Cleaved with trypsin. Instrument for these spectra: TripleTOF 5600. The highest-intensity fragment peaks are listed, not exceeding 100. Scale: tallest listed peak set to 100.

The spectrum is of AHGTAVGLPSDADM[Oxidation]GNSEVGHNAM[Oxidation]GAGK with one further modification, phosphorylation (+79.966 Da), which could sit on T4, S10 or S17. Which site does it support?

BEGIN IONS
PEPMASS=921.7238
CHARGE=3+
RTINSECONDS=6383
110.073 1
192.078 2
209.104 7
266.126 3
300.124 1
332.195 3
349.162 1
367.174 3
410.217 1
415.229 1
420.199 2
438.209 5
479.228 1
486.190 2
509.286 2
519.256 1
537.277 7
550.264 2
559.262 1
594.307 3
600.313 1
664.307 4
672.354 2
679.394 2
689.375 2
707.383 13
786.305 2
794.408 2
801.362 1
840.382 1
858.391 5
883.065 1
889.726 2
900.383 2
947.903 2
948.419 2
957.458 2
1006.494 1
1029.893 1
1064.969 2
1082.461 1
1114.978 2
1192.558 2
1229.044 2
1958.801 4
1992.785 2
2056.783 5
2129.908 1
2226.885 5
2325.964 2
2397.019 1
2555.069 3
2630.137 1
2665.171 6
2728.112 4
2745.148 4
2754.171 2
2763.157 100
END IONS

The modification resides on S17; written in full, AHGTAVGLPSDADM[Oxidation]GNS[Phospho]EVGHNAM[Oxidation]GAGK. Looking at y15(2+) at 786.305, b11 at 1006.494 and b13 at 1192.558, the match is with S17, not with S10. Placement on S17 fits b5 at 438.209, b6 at 537.277 and b8 at 707.383; placement on T4 does not.

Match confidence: confident, 99%
Marked peaks: 110.073 -> imm H; 209.104 -> b2; 266.126 -> b3; 332.195 -> y4; 349.162 -> b4-18; 367.174 -> b4; 410.217 -> a5; 415.229 -> y5-64; 420.199 -> b5-18; 438.209 -> b5; 479.228 -> y5; 509.286 -> a6; 537.277 -> b6; 550.264 -> y6; 594.307 -> b7; 600.313 -> y7-64; 664.307 -> y7; 679.394 -> a8; 689.375 -> b8-18; 707.383 -> b8; 786.305 -> y15(2+); 801.362 -> y8; 858.391 -> y9; 957.458 -> y10; 1006.494 -> b11; 1064.969 -> y22-98(2+); 1192.558 -> b13; 1229.044 -> y26-98(2+); 1958.801 -> y20-98; 1992.785 -> y20-64; 2056.783 -> y20; 2226.885 -> y22; 2325.964 -> y23; 2397.019 -> y24; 2555.069 -> y26; 2763.157 -> parent